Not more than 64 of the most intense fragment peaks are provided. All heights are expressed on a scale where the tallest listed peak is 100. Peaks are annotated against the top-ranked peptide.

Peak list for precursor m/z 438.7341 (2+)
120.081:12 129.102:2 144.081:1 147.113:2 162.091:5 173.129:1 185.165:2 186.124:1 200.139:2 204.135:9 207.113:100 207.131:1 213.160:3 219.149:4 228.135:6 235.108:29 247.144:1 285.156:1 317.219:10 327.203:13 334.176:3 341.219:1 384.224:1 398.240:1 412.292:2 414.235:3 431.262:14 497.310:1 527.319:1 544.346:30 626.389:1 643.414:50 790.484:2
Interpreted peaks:
ion	m/z
y1 +K	147.11
b2 +KA	200.14
b4 +VD	414.24
y1-H2O	129.10
Call: KAVDAMNK (0.90)
Elemental formula: C36H65N11O12S
Species: Mus musculus
Likely co-fragmented peptide: SFVLNLGK (2+), giving y2 204.14, b2 235.11, y3 317.22, b3 334.18, y4 431.26, y5 544.35, y6 643.41, y7 790.48

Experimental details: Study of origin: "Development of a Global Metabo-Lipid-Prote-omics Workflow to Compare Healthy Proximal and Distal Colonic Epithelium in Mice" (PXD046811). The specimen is from Mus musculus. Experimental condition: genotype: wild type; health: healthy. The sample was digested using trypsin. Recorded with HCD fragmentation (instrument: Q Exactive HF-X).